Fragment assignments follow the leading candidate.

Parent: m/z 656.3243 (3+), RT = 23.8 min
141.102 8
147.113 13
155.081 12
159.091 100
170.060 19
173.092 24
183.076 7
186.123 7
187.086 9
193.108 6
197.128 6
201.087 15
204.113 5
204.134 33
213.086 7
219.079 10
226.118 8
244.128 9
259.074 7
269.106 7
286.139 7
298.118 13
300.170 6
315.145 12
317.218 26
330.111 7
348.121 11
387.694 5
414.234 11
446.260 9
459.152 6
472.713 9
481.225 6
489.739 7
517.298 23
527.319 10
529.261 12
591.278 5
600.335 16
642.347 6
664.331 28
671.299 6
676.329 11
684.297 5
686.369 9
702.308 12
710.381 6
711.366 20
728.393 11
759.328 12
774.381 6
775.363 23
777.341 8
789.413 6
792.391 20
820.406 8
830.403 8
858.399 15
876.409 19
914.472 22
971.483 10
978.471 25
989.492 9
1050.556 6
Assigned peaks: y1 (147.113), immonium W (159.091), a2 (173.092), b2-H2O (183.076), y2-H2O (186.123), b2 (201.087), y2 (204.134), internal-M(+15.99)A (219.079), internal-DK (244.128), internal-EGV (286.139), internal-IW (300.170), internal-WQ (315.145), y3 (317.218), internal-M(+15.99)AE-H2O (330.111), internal-M(+15.99)AE (348.121), y7-H2O++ (387.694), internal-KEGV (414.234), y4 (446.260), y8-NH3++ (481.225), y8++ (489.739), y5 (517.298), b5 (591.278), y6-CH4SO (600.335), y6 (664.331), b6-H2O (702.308), y7-CH4SO (728.393), b7-H2O (759.328), y7-H2O (774.381), y7-NH3 (775.363), b7 (777.341), y7 (792.391), b8-H2O (858.399), b8 (876.409), y8-CH4SO (914.472), b9-H2O (971.483), y8 (978.471), b9 (989.492)
Leading candidate: EAFDKEGVIWQM(+15.99)AELGK (very high, 99%)
Modified residues: oxidation on M12
Formula: C88H135N21O28S
Theoretical neutral mass: 1965.9506 Da
Matched intensity: 71%
Taxon: Coprothermobacter proteolyticus
Observed mass: 1965.951 Da
Order not fixed by the main ion series: E1-A2, F3-K5, E6-G7

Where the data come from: Recorded for this sample: organism: SEM1b microbial consortium (Ruminiclostridium thermocellum, Coprothermobacter proteolyticus, Methanothermobacter thermautotrophicus and others); material: cells from culture; medium: spruce cellulose medium; time: 18 h. Proteolytic enzyme: trypsin. The mass spectrometer used was Q Exactive, with HCD as the fragmentation method.